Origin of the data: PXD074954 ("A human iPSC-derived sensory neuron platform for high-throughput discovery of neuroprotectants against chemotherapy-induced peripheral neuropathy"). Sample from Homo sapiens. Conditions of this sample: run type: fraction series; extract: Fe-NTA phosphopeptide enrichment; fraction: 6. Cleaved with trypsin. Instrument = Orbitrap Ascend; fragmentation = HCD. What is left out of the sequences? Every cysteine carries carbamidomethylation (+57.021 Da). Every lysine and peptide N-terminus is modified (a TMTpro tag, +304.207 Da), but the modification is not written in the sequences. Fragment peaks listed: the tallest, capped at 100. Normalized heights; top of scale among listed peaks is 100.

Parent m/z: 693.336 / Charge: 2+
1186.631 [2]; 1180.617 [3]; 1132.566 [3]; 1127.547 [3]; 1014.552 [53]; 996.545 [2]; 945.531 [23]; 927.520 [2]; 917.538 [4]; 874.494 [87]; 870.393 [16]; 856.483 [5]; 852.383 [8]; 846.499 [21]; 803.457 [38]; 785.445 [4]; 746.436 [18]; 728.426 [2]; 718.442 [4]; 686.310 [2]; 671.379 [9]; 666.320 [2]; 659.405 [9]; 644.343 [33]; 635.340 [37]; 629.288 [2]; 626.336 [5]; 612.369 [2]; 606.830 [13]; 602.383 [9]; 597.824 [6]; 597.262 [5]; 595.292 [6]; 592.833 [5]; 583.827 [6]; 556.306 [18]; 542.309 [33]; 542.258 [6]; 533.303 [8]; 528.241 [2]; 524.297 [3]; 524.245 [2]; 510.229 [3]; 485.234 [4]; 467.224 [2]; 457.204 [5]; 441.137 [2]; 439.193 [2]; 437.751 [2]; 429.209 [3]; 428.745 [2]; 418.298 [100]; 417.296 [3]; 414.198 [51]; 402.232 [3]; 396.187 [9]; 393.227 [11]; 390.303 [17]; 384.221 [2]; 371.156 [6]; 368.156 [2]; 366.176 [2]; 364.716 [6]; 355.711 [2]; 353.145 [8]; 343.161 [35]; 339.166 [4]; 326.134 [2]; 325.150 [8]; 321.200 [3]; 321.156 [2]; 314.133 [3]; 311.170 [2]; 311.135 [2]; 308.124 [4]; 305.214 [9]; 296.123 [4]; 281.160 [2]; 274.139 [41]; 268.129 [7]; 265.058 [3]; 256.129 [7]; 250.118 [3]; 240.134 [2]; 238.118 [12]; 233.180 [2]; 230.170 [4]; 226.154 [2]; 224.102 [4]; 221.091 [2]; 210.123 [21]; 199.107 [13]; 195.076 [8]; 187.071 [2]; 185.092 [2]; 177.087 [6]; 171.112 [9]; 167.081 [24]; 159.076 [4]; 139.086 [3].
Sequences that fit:
- LPSGSGAAS(+79.97)PTG	secure
Mods: phosphorylation on S9; Molecular formula: C49[13C]7H94N13[15N]2O23P; Calculated mass: 1384.6560 Da; Cleavages seen: 9 of 11; From protein: Neuroblast differentiation-associated protein AHNAK (AHNAK, Q09666); Location: 208-219; Specificity: one end was not made by the enzyme; Residues whose order the peaks leave open: P2-S3, T11-G12
Peak assignments:
177.09,y2
274.14,y3
441.14,y4
418.30,b1
602.38,b3
659.41,b4
746.44,b5
803.46,b6
874.49,b7
945.53,b8
159.08,y2-18
256.13,y3-18
343.16,y4-98
414.20,y5-98
485.23,y6-98
542.26,y7-98
629.29,y8-98
686.31,y9-98
870.39,y11-98
728.43,b5-18
785.45,b6-18
856.48,b7-18
927.52,b8-18
1014.55,b9-98
390.30,a1
718.44,a5
846.50,a7
917.54,a8
644.34,precursor-98^2+
167.08,int. PS-18
171.11,int. PT-28
185.09,int. PS
199.11,int. PT
265.06,int. S(+79.97)P
457.20,int. PSGSGA
305.21,cleaved tag